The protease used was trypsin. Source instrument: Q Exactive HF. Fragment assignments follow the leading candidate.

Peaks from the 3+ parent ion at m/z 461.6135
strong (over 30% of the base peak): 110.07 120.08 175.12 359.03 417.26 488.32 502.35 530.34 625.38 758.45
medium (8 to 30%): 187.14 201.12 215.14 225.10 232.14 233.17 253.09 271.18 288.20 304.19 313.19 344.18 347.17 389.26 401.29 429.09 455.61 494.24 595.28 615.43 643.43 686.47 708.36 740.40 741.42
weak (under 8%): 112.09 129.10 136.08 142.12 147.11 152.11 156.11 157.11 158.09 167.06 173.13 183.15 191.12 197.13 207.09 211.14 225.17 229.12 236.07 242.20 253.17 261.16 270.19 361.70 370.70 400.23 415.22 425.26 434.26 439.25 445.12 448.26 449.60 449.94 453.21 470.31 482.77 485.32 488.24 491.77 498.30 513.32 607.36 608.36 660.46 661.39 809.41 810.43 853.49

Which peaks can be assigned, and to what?
175.12 = y1, 288.20 = y2, 401.29 = y3, 488.32 = y4, 625.38 = y5, 313.19 = y5^2, 740.40 = y6, 370.70 = y6^2, 853.49 = y7, 270.19 = b2, 417.26 = b3, 530.34 = b4, 643.43 = b5, 758.45 = b6, 448.26 = b7^2, 491.77 = b8^2, 157.11 = y1-H2O, 158.09 = y1-NH3, 271.18 = y2-NH3, 470.31 = y4-H2O, 607.36 = y5-H2O, 304.19 = y5-H2O^2, 361.70 = y6-H2O^2, 253.17 = b2-NH3, 400.23 = b3-NH3, 513.32 = b4-NH3, 439.25 = b7-H2O^2, 482.77 = b8-H2O^2, 242.20 = a2, 389.26 = a3, 502.35 = a4, 615.43 = a5, 455.61 = p-H2O^3, 173.13 = int(SI-CO), 201.12 = int(SI), 207.09 = int(HS-H2O), 225.10 = int(HS), 229.12 = int(ID), 233.17 = int(LF-CO), 253.09 = int(DH), 261.16 = int(LF), 453.21 = int(IDHS), 110.07 = immonium H, 112.09 = immonium R-NH3, 120.08 = immonium F

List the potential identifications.
RLFIIDHSILR, probability 0.99

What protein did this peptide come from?
Lipoxygenase domain-containing protein (DPMN_013206, A0A9D4S276), residues 215 to 225 (not unique: other genes encoding it, 2).